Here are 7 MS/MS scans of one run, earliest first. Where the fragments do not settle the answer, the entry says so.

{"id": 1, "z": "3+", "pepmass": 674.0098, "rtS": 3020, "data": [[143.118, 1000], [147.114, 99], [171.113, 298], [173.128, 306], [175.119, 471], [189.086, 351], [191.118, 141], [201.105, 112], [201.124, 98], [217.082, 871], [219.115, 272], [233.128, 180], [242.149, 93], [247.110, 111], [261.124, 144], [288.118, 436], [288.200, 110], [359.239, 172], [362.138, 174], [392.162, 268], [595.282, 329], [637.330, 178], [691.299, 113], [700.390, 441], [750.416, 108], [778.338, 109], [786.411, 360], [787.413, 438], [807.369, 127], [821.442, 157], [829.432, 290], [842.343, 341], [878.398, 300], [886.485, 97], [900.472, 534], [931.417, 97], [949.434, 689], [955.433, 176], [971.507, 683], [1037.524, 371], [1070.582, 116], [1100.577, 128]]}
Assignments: 175.119 (y1 +R) | 288.200 (y2 +L) | 359.239 (y3 +A) | 700.390 (y6 +GFH) | 829.432 (y7 +E) | 900.472 (y8 +A) | 971.507 (y9 +A) | 1070.582 (y10 +V) | 171.113 (b2 +GI) | 595.282 (b6) | 807.369 (b8 +PD) | 878.398 (b9 +A) | 949.434 (b10 +A) | 931.417 (b10-H2O) | 143.118 (a2) | 242.149 (AAV internal)
Possible sequences:
  GIDHTAPDAAVAAEGFHALR selected as M+1: 99%
Cleavages seen: 12 of 19

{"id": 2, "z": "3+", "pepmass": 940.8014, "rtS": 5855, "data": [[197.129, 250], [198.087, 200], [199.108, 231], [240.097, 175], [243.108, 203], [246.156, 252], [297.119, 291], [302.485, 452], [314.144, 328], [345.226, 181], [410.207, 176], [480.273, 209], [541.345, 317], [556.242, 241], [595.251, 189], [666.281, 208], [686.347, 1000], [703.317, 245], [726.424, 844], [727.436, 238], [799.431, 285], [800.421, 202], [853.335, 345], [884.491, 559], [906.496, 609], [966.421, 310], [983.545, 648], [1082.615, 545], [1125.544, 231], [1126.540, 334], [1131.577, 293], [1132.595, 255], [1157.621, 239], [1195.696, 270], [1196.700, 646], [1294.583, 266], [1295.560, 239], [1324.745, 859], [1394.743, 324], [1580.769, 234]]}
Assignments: 556.242 (y4) | 703.317 (y5 +F) | 243.108 (b2 +QN) | 314.144 (b3 +A) | 726.424 (b7) | 983.545 (b10 +AVS) | 297.119 (b3-NH3) | 410.207 (b4-NH3) | 1394.743 (b14-H2O)
Possible sequences:
  QNALSVIAVSDRGTMLDASSVFYMDK selected as M+2: 60%
  something unlisted: 40%

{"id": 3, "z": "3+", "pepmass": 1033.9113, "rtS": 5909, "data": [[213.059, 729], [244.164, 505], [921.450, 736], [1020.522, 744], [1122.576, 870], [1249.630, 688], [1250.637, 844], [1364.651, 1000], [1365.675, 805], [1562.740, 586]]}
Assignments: 921.450 (y9) | 1020.522 (y10 +V) | 1249.630 (y13 +GAT) | 1364.651 (y14 +D) | 1250.637 (y13 13C)
Possible sequences:
  VKAAQGEKIELAAVLLVDGATVTTDADSLAK selected as M+2: 60%
  something unlisted: 40%

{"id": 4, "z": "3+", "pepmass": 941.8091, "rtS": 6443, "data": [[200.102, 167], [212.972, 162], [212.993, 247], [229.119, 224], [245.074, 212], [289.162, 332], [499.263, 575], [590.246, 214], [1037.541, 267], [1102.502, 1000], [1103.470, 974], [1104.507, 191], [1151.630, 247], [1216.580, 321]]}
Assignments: 289.162 (y2 +NR) | 590.246 (y5 +GED) | 1102.502 (y11) | 499.263 (b5) | 1037.541 (b10) | 200.102 (QA internal) | 229.119 (ID internal)
Possible sequences:
  RAGVDPLQAEIDEVILGAANQAGEDNR selected as M+2: 45%
  RAGVDPLQAEIDEVILGAAN(deam)QAGEDNR selected as M+1: 10%
  something unlisted: 45%
The extra dalton could be deamidation or an isotope peak.

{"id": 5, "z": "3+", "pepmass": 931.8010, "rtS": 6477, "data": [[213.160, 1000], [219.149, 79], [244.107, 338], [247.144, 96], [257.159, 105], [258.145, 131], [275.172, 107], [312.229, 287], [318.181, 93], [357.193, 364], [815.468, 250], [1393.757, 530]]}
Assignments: 213.160 (b2 +IV) | 312.229 (b3 +V) | 258.145 (VGT internal)
Possible sequences:
  IVVLDGGTMVGVGTHEELLETSDTYR selected as M+2: 60%
  something unlisted: 40%

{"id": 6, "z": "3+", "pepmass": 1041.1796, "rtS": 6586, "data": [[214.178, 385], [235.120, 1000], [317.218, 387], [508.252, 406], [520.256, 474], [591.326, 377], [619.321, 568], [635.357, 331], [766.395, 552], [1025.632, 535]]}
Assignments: 317.218 (y3 +LGK) | 635.357 (y6 +FNG) | 520.256 (b5) | 619.321 (b6 +V) | 766.395 (b7 +F) | 591.326 (a6) | 235.120 (PH internal)
Possible sequences:
  VDAPHVFPM(ox)AGPPMFLRDDLFDFNGLGK selected as M+2: 30%
  VDAPHVFPMAGPPM(ox)FLRDDLFDFNGLGK selected as M+2: 30%
  something unlisted: 40%
Same sequence; the site is what is uncertain.

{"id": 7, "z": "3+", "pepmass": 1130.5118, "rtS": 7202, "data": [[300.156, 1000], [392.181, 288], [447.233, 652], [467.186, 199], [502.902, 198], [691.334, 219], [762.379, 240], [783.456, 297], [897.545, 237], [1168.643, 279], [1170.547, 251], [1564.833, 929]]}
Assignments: 447.233 (y4) | 762.379 (y7 +TVD) | 300.156 (b3 +ADL) | 691.334 (b6 +YDL) | 392.181 (DLY internal)
Possible sequences:
  ADLYDLIDYESYNHFDSGVFNFTVDNTGR selected as M+2: 55%
  something unlisted: 45%

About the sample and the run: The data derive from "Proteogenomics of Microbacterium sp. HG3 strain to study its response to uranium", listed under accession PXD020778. Species of origin: Microbacterium sp. The sample: strain: HG3. Proteins were digested with trypsin. MS used: Q Exactive HF.